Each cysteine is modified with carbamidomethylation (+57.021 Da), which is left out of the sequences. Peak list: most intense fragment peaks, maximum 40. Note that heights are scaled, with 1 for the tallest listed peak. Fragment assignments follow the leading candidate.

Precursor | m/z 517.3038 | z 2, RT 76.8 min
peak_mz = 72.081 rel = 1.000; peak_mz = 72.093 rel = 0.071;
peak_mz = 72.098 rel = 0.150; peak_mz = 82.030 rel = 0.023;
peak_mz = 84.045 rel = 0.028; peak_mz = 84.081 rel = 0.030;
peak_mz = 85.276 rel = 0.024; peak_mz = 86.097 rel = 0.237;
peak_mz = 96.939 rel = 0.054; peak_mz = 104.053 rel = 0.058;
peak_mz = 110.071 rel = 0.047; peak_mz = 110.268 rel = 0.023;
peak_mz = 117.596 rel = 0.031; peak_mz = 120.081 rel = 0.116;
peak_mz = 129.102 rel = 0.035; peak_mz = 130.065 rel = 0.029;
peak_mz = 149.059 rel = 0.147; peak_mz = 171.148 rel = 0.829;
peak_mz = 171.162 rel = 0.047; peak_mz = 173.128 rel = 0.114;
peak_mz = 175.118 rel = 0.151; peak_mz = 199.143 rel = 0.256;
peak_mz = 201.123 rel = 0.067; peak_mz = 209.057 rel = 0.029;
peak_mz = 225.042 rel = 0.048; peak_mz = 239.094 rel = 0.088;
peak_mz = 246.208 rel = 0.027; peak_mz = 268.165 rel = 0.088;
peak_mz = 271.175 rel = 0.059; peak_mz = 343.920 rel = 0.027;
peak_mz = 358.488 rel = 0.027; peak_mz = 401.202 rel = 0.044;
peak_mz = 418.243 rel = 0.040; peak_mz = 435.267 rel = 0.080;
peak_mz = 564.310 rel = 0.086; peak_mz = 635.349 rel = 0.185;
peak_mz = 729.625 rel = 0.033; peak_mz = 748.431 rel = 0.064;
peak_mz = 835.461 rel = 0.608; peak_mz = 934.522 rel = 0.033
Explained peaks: 72.081 (imm. V), 84.045 (imm. E-H2O), 86.097 (imm. L/I), 120.081 (imm. F), 171.148 (a2), 173.128 (internal SL-CO), 175.118 (y1), 199.143 (b2), 201.123 (internal SL), 268.165 (b3-H2O), 271.175 (y2-NH3), 401.202 (internal SLAE), 418.243 (y3-NH3), 435.267 (y3), 564.310 (y4), 635.349 (y5), 748.431 (y6), 835.461 (y7), 934.522 (y8)
What it could be: {"VVSLAEFLR": "firm"}
Modifications: none
Molecular formula: C48H80N12O13
Error: -3.6 ppm
Share of listed intensity explained: 80%
Bonds covered: 7 of 8
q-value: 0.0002
Protein match: Putative Cation efflux system protein CzcB (NITMOv2_3909, A0A0K2GH59)
Protein positions: 159-167
Protein's organism: Nitrospira moscoviensis
Precursor neutral mass: 1032.593 Da

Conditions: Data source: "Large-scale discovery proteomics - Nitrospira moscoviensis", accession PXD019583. The sample is from Nitrospira moscoviensis. Sample details: run type: fraction series; strain: M-1; genome: NZ_CP011801.1; material: cells; medium: NOB mineral salts medium with nitrite; setting: membrane bioreactor, steady state; extract: soluble protein fraction, high pH reversed-phase fractionated; fraction: high pH fraction 7. Protein cleavage by trypsin. MS instrument: Q Exactive.